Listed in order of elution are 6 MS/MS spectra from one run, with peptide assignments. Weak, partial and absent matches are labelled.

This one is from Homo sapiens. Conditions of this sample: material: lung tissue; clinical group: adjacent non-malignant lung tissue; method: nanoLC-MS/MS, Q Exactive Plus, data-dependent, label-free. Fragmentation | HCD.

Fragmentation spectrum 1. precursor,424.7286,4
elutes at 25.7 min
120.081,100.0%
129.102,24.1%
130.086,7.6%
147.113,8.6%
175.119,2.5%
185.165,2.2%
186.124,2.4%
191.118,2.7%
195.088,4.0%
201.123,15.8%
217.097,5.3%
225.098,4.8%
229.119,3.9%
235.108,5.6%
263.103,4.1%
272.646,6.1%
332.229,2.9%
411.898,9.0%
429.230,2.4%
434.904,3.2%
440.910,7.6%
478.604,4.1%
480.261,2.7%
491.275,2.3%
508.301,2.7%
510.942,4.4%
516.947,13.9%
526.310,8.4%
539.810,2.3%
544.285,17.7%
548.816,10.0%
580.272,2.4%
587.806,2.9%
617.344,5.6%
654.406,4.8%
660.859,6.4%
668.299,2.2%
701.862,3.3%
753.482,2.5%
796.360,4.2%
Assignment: FDLSHGSAQVKGHGKK
Assignment confidence: 99%
Next best: nothing close
Calculated monoisotopic mass: 1694.8853 Da | Intensity explained: 78% | Neutral mass: 1694.885 Da
Matched peaks:
- 120.08: Imm-F
- 129.10: y1-H2O
- 130.09: y1-NH3
- 147.11: y1
- 186.12: internal-KG
- 195.09: internal-HG
- 201.12: internal-LS
- 225.10: internal-SH
- 229.12: internal-DL
- 235.11: a2
- 263.10: b2
- 332.23: y3
- 411.90: y12^3
- 440.91: y13^3
- 478.60: y14^3
- 516.95: y15^3
- 526.31: y5
- 539.81: y11-H2O^2
- 548.82: y11^2
- 617.34: y12^2
- 654.41: y6
- 660.86: y13^2

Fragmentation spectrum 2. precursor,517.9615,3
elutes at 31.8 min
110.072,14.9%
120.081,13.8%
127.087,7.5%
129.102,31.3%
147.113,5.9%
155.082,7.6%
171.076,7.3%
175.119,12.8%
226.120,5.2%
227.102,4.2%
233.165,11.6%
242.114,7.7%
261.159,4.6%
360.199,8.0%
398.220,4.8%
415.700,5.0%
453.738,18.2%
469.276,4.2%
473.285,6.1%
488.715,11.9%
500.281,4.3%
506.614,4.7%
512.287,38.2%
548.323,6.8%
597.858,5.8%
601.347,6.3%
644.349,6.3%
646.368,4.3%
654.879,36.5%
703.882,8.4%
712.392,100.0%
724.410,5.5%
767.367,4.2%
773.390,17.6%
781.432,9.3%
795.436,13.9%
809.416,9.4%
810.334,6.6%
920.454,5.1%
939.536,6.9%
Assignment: KDNVRPLQQLGQR
Assignment confidence: 99%
Next best: nothing close
Calculated monoisotopic mass: 1550.8641 Da | Intensity explained: 52% | Neutral mass: 1550.863 Da
Matched peaks:
- 171.08: b3-NH3^2
- 175.12: y1
- 226.12: b2-H2O
- 227.10: b2-NH3
- 360.20: y3
- 473.29: y4
- 512.29: precursor-NH3^3
- 548.32: y9^2
- 597.86: y10^2
- 601.35: y5
- 646.37: y11-NH3^2
- 654.88: y11^2
- 703.88: y12-NH3^2
- 712.39: y12^2
- 939.54: y8

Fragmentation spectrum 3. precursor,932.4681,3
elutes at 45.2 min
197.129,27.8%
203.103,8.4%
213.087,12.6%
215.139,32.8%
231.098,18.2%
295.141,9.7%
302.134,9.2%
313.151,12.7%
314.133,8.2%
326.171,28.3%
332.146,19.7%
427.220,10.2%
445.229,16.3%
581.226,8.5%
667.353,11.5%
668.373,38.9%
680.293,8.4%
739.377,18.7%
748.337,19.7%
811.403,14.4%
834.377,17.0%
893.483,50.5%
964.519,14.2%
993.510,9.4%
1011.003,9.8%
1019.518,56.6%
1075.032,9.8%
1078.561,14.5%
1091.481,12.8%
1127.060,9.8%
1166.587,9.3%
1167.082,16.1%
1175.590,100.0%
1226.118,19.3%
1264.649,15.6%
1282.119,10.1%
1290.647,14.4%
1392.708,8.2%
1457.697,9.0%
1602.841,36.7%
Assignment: ITETPSQPNSHPIQWNAPQPSHISK picked at isotope +1
Assignment confidence: 90%
Next best: nothing close
Calculated monoisotopic mass: 2793.3834 Da | Intensity explained: 82% | Neutral mass: 2794.382 Da (M+1 peak)
Matched peaks:
- 197.13: b2-H2O
- 203.10: internal-TE-CO
- 213.09: internal-TE-H2O
- 215.14: b2
- 231.10: internal-TE
- 295.14: internal-PSQ-H2O
- 313.15: internal-PSQ
- 314.13: internal-TET-H2O
- 326.17: b3-H2O
- 332.15: internal-TET
- 427.22: b4-H2O
- 445.23: b4
- 668.37: y6
- 893.48: y8
- 964.52: y9
- 1011.00: y18-NH3^2
- 1019.52: y18^2
- 1075.03: y19-NH3^2
- 1078.56: y10
- 1127.06: y20^2
- 1166.59: y21-H2O^2
- 1167.08: y21-NH3^2
- 1175.59: y21^2
- 1226.12: y22^2
- 1264.65: y11
- 1282.12: y23-NH3^2
- 1290.65: y23^2
- 1392.71: y12
- 1602.84: y14

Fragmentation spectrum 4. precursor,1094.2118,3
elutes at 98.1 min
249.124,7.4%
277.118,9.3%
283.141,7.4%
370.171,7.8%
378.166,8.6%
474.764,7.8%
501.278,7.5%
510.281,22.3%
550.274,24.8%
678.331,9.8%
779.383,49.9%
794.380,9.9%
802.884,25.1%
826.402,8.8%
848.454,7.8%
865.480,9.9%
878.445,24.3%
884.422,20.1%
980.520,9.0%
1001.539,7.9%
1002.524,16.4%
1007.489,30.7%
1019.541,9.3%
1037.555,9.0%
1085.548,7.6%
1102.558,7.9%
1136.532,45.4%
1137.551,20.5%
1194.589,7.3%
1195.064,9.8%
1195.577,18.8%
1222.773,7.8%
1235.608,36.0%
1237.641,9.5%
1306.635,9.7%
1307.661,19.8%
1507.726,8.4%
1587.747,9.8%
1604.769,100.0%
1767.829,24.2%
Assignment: QEVANPLLTAVTFEYPSNAVEEVTQNNFR
Assignment confidence: 90%
Next best: nothing close
Calculated monoisotopic mass: 3279.6048 Da | Intensity explained: 73% | Neutral mass: 3279.614 Da
Matched peaks:
- 249.12: internal-TF
- 277.12: internal-FE
- 283.14: internal-ANP
- 370.17: internal-PSNA
- 378.17: internal-TFE
- 550.27: y4
- 678.33: y5
- 779.38: y6
- 794.38: y14-NH3^2
- 802.88: y14^2
- 848.45: b8-NH3
- 865.48: b8
- 878.45: y7
- 884.42: y15^2
- 1007.49: y8
- 1019.54: b10-H2O
- 1037.56: b10
- 1136.53: y9
- 1235.61: y10
- 1306.64: y11
- 1507.73: y13
- 1587.75: y14-NH3
- 1604.77: y14
- 1767.83: y15

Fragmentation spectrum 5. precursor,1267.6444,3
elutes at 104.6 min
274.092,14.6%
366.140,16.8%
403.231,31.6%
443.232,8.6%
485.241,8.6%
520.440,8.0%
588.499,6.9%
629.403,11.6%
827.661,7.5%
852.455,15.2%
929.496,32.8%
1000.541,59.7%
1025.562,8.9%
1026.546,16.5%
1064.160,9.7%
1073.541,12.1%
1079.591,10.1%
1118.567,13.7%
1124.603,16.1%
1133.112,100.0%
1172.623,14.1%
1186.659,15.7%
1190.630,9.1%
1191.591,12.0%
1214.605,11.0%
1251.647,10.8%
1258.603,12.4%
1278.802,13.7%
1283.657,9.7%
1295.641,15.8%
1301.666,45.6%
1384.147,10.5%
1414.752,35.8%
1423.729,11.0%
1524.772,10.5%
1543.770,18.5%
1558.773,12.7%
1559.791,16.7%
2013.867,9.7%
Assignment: LEEVGSQALVAGSYMPPSTVLQQIDSVANADIINAAK picked at isotope +1
Assignment confidence: 80%
Next best: nothing close
Neutral mass: 3799.911 Da (M+1 peak)
Matched peaks:
- 403.23: y4
- 629.40: y6
- 929.50: y9
- 1000.54: y10
- 1026.55: b10
- 1079.59: b11-H2O
- 1124.60: y22-NH3^2
- 1133.11: y22^2
- 1186.66: y12
- 1283.66: y13-H2O
- 1301.67: y13
- 1414.75: y14
- 1524.77: y15-H2O

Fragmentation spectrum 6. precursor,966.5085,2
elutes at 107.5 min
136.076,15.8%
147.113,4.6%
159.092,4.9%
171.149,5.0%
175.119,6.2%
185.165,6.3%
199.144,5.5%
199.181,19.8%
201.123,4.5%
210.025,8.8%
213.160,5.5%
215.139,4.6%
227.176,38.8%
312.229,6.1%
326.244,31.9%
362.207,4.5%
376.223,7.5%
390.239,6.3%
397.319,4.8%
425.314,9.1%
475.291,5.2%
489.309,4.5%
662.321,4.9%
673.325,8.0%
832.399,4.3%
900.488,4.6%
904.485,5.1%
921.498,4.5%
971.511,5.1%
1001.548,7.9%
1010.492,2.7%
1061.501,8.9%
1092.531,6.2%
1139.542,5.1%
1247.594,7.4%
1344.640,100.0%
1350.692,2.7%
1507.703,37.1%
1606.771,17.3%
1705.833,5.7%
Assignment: LLVVYPWTQRFFESF
Assignment confidence: 99%
Next best: nothing close
Calculated monoisotopic mass: 1930.9982 Da | Intensity explained: 77% | Neutral mass: 1931.002 Da
Matched peaks:
- 136.08: Imm-Y
- 159.09: Imm-W
- 171.15: internal-VV-CO
- 185.17: internal-LV-CO
- 199.14: internal-VV
- 199.18: a2
- 213.16: internal-LV
- 227.18: b2
- 312.23: internal-LVV
- 326.24: b3
- 362.21: internal-VVY
- 397.32: a4
- 425.31: b4
- 475.29: internal-LVVY
- 832.40: y6
- 1061.50: y8
- 1247.59: y9
- 1344.64: y10
- 1507.70: y11
- 1606.77: y12
- 1705.83: y13